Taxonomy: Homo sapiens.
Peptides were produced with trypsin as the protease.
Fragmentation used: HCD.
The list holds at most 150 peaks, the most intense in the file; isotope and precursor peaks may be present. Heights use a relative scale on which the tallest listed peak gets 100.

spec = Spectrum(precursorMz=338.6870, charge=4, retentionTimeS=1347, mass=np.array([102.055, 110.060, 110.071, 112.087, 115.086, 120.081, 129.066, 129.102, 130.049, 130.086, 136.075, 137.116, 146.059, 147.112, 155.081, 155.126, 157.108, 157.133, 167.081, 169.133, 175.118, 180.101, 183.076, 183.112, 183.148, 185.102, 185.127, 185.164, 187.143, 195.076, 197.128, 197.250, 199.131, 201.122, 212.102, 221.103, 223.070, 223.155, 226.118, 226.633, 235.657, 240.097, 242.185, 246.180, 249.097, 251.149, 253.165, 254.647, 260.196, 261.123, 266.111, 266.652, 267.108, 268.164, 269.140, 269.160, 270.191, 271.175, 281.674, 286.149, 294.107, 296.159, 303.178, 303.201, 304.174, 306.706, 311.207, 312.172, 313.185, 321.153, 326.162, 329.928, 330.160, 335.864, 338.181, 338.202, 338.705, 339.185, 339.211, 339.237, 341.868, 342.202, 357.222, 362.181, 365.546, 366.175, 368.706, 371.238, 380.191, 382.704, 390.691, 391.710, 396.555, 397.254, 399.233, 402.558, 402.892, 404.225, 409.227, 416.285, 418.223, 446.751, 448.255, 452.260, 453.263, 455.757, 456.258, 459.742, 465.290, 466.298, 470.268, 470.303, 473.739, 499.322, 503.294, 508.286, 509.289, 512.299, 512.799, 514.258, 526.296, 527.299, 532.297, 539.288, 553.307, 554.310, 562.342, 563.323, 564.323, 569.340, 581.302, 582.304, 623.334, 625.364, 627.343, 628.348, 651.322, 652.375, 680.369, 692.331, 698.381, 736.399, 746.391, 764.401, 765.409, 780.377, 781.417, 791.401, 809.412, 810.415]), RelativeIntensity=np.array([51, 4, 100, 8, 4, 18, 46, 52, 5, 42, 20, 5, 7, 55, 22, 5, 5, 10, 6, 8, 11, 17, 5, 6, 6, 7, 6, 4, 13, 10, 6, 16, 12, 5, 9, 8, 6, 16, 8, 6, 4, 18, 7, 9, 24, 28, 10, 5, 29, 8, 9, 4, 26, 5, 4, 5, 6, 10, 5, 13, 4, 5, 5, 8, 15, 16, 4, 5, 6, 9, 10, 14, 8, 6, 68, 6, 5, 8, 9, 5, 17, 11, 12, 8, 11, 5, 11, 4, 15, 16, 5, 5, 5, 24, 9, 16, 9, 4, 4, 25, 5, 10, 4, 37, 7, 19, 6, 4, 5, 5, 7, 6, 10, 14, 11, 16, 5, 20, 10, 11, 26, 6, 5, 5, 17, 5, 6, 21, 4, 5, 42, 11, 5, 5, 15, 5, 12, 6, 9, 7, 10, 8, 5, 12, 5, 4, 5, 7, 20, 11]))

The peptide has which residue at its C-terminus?
Lysine [K].

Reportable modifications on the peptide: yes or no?
No modifications to list.

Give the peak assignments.
a1 (102.06) | immonium H (110.07) | immonium R-NH3 (112.09) | y1-H2O (129.10) | y1-NH3 (130.09) | y1 (147.11) | y3++ (199.13) | b2-H2O (240.10) | y2-H2O (242.19) | y4-H2O++ (254.65) | y2 (260.20) | y7+++ (304.17) | y5++ (313.19) | y8+++ (341.87) | y8+++ iso1 (342.20) | int. EHL-H2O (362.18) | y9+++ (365.55) | int. VEH (366.18) | int. EHL (380.19) | y3 (397.25) | int. LRE (399.23) | y7-H2O++ (446.75) | y7++ (455.76) | y7++ iso1 (456.26) | int. ALRE (470.27) | y8-H2O++ (503.29) | y4-H2O (508.29) | y4-H2O iso1 (509.29) | y8++ (512.30) | y8++ iso1 (512.80) | int. REVE (514.26) | y4 (526.30) | y4 iso1 (527.30) | b5-NH3 (581.30) | b5-NH3 iso1 (582.30) | y5 (625.36) | y6-H2O (736.40) | b7-NH3 (809.41) | b7-NH3 iso1 (810.42)

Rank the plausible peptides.
EQALREVEHLK
Match confidence: 99%

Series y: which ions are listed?
y1, y2, y3, y4, y5, y7, y8 and y9.

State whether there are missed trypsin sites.
The count is 1, after R5.

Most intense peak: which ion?
That's immonium H at m/z 110.071, in other words the immonium ion of histidine.

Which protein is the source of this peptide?
NF-kappa-B essential modulator (IKBKG, Q9Y6K9), residues 119 to 129.